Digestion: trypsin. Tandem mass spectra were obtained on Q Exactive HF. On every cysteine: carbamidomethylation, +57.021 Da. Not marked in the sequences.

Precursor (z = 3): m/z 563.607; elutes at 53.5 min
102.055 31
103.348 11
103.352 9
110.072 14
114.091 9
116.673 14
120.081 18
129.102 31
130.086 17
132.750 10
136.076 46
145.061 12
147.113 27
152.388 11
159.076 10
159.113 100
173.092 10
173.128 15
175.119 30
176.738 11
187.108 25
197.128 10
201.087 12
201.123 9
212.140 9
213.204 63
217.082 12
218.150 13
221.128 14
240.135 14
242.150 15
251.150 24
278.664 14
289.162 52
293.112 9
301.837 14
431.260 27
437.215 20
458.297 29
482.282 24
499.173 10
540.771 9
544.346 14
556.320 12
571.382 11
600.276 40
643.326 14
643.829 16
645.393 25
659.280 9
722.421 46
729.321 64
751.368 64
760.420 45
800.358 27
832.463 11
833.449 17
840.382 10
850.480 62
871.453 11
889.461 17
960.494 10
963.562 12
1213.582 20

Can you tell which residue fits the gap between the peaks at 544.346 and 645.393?
The gap is 101.047, which matches threonine (T), residue mass 101.048.

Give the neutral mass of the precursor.
M = (m/z − 1.00728) × 3 = 1687.799 Da.

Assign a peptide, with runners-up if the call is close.
  HLGEYEAEDTINVAK 0.99

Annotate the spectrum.
immonium E 102.055, immonium H 110.072, y1-18 129.102, y1-17 130.086, immonium Y 136.076, y1 147.113, y3^2 159.113, y2-17 201.123, y2 218.150, b2 251.150, y4 431.260, b4 437.215, y5 544.346, b5 600.276, y6 645.393, b6 729.321, y7 760.420, b7 800.358, y8-18 871.453, y8 889.461, y9 960.494

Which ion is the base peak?
The annotation at m/z 159.113 is y3^2, which stands for the last 3 residues (VAK), charge 2+.